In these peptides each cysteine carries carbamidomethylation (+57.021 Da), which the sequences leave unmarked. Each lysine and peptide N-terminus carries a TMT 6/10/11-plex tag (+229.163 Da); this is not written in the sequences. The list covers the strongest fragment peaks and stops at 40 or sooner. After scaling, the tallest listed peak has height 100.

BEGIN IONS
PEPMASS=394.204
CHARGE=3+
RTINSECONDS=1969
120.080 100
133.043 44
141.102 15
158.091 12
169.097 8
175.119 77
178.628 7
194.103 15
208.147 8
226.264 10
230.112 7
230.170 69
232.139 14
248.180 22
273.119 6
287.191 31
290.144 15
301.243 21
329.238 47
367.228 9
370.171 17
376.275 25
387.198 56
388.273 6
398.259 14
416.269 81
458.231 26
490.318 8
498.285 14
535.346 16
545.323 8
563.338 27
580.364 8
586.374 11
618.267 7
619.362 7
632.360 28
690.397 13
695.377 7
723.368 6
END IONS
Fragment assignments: 120.080 immonium F, 133.043 immonium C(cam), 141.102 int AP-CO, 158.091 y1-NH3, 169.097 int AP, 175.119 y1, 194.103 y3++, 230.170 tag ion, 273.119 y2-NH3, 290.144 y2, 301.243 a1, 329.238 b1, 370.171 y3-NH3, 387.198 y3, 388.273 a2, 398.259 b2-H2O, 416.269 b2, 458.231 y4, 535.346 a3, 545.323 b3-H2O, 563.338 b3, 618.267 y5, 695.377 a4, 723.368 b4
Suggested sequence: VSFCAPDR
Estimated confidence: 0.99
Molecular formula: C48[13C]4H82N13[15N]O15S | Share of listed intensity explained: 76% | Bond coverage: 7 of 7 | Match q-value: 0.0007 | Observed mass: 1179.590 Da | Residues whose order the peaks leave open: none

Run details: Sample origin: Homo sapiens. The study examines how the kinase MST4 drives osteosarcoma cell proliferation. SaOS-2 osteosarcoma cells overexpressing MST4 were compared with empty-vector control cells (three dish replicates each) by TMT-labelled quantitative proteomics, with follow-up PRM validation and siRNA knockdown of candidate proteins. Peptides were produced with trypsin as the protease. Instrument: Orbitrap Fusion, HCD.